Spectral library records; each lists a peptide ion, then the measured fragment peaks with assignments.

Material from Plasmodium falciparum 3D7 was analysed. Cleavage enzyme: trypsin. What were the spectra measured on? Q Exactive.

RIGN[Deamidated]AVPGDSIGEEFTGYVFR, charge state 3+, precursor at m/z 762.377
[
(159.076,18) <internal TG>
(159.113,12)
(173.129,10) <internal SI-CO>
(175.119,31) <y1>
(187.071,18) <internal N[Deamidated]A>
(201.123,15) <internal SI>
(219.113,11)
(226.155,11)
(227.103,22)
(244.093,13) <internal GN[Deamidated]A>
(244.166,12)
(267.116,10)
(270.108,31) <internal PGD>
(315.166,11)
(322.188,17) <y2>
(326.171,11)
(339.130,28)
(343.161,10) <internal GN[Deamidated]AV>
(357.141,27) <internal PGDS>
(421.256,13) <y3>
(424.219,10)
(442.241,62) <b4>
(513.278,30) <b5>
(566.367,32)
(584.352,22) <a6>
(612.346,100) <b6>
(641.340,46) <y5>
(742.388,46) <y6>
(881.449,30) <b9>
(889.456,49) <y7>
(950.468,32) <b10-H2O>
(968.480,45) <b10>
(1018.499,32) <y8>
(1053.573,11) <a11>
(1081.563,13) <b11>
(1147.540,14) <y9>
(1204.564,73) <y10>
(1560.780,25)
(1829.881,68)
(1999.983,12)
]
Assignment confidence: 0.95